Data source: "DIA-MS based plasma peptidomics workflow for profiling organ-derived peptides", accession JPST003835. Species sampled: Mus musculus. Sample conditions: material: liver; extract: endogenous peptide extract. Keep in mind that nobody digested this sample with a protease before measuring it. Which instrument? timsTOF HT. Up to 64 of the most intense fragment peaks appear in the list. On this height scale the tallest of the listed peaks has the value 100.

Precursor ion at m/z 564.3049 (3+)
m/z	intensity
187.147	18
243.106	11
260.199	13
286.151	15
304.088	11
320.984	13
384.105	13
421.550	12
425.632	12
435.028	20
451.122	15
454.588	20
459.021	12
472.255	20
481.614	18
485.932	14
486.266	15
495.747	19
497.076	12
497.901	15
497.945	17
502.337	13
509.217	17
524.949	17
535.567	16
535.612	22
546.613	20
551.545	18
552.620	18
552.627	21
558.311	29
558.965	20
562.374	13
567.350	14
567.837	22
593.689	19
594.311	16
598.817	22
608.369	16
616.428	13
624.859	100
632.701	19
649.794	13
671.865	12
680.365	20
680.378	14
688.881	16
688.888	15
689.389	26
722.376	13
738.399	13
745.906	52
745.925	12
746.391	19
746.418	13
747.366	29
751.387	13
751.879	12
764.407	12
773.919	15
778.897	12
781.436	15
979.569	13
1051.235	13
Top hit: EANQDFTNRINKLK
Match probability: 99%
Runners-up: n/a
Molecular formula: C72H119N23O24
Precursor mass error: +7.7 ppm
Explained intensity: 21%
Bonds covered: 7 of 13
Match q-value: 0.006
Measured neutral mass: 1689.893 Da
Residues whose order the peaks leave open: F6-I10, N11-K12, L13-K14
Matched peaks:
* 260.20 = y_2
* 502.34 = y_4
* 567.35 = y_9++
* 624.86 = y_10++
* 680.38 = y_11-NH3++
* 688.89 = y_11++
* 745.91 = y_12++
* 781.44 = y_13++